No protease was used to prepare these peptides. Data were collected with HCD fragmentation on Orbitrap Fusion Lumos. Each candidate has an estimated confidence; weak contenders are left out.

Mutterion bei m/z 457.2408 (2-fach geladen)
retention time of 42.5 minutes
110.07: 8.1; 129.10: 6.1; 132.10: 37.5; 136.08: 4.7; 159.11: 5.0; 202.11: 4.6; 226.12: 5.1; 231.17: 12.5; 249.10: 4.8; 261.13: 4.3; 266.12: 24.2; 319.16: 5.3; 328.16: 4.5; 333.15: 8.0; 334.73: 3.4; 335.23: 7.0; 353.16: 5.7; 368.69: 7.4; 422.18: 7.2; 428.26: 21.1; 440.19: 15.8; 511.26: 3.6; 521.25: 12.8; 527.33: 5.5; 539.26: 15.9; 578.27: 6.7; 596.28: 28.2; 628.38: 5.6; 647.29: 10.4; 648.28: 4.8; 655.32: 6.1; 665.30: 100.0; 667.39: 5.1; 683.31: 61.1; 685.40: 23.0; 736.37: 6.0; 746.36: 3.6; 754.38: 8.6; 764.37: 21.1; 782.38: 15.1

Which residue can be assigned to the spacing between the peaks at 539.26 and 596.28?
A residue mass of 57.02, that of glycine (G), matches the observed gap of 57.02.

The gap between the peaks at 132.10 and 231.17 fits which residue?
Difference 99.07, in line with valine (V) (residue mass 99.07).

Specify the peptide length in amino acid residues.
A total of 9 residues.

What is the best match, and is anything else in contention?
HQSSVGSVL, 0.99

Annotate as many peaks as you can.
110.07 -> imm(H) | 132.10 -> y(1) | 231.17 -> y(2) | 249.10 -> b(2)-17 | 261.13 -> b(5)-18(2+) | 266.12 -> b(2) | 333.15 -> b(7)-18(2+) | 353.16 -> b(3) | 422.18 -> b(4)-18 | 440.19 -> b(4) | 511.26 -> a(5) | 521.25 -> b(5)-18 | 539.26 -> b(5) | 578.27 -> b(6)-18 | 596.28 -> b(6) | 655.32 -> a(7) | 665.30 -> b(7)-18 | 683.31 -> b(7) | 754.38 -> a(8) | 764.37 -> b(8)-18 | 782.38 -> b(8)

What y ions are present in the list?
y1 and y2.

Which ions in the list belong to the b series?
b2, b3, b4, b5, b6, b7 and b8.